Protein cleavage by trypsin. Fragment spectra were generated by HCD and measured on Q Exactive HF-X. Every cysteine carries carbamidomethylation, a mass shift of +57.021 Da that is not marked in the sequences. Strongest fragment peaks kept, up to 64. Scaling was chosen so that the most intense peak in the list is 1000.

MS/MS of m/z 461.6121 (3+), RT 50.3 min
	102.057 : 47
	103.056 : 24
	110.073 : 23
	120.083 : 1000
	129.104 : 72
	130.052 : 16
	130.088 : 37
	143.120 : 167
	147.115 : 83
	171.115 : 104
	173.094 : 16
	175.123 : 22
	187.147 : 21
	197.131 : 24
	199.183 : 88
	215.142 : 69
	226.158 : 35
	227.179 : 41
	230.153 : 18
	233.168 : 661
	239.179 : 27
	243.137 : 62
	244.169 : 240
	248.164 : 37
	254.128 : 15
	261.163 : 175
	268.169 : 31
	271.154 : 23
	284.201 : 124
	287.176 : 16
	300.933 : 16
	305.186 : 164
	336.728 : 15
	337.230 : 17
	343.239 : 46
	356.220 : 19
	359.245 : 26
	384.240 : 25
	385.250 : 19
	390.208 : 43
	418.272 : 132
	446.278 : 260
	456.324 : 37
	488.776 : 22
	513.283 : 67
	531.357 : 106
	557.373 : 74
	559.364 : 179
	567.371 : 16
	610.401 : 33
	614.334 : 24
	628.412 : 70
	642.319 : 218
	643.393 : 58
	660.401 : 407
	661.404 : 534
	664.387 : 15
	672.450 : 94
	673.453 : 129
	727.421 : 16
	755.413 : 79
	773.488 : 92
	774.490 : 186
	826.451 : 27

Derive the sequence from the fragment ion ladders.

Neutral mass 1381.814 Da (precursor m/z 461.6121, 3+).

y series, reading in from the C-terminus, initial value water plus a proton (19.018):
y1 147.115: +128.097 = K
y2 244.169: +97.054 = P
y3 343.239: +99.070 = V
y4 456.324: +113.085 = L/I
y5 557.373: +101.049 = T
y6 628.412: +71.039 = A
Subtracting the last y ion from MH+: 754.41 = unidentified residues

b series, read from the N-terminus, starting from a proton (1.007):
b2 271.154: +270.147 = a gap that fits N + R (order open)
b3 384.240: +113.086 = L/I
b4 513.283: +129.043 = E
b6 755.413: +242.130 = a gap that fits E + L/I, or K + N (order open)
b7 826.451: +71.038 = A

Putting the steps together: [gap 270.147]LE[gap 242.130]ATLVPK. This is not a full sequence. I and L are not distinguished.

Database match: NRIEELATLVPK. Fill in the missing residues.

Gap 270.147 -> NR (270.144)
Gap 242.130 -> EL (242.127)
Calculated mass 1381.793 Da; observed 1381.814 Da.

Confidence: confident, 99%
Assignments:
- imm E, 102.057
- y1-H2O, 129.104
- y1-NH3, 130.088
- y1, 147.115
- y2-H2O, 226.158
- y2, 244.169
- b2-NH3, 254.128
- b2, 271.154
- y3, 343.239
- b3, 384.240
- y4, 456.324
- b4, 513.283
- y5, 557.373
- y6-H2O, 610.401
- y6, 628.412
- a6, 727.421
- b6, 755.413
- b7, 826.451
Another precursor seems to contribute: FLEIIGTK [z=2] - y2 248.164, b2 261.163, y3 305.186, b3 390.208, y4 418.272, y5 531.357, y6 660.401, y7 773.488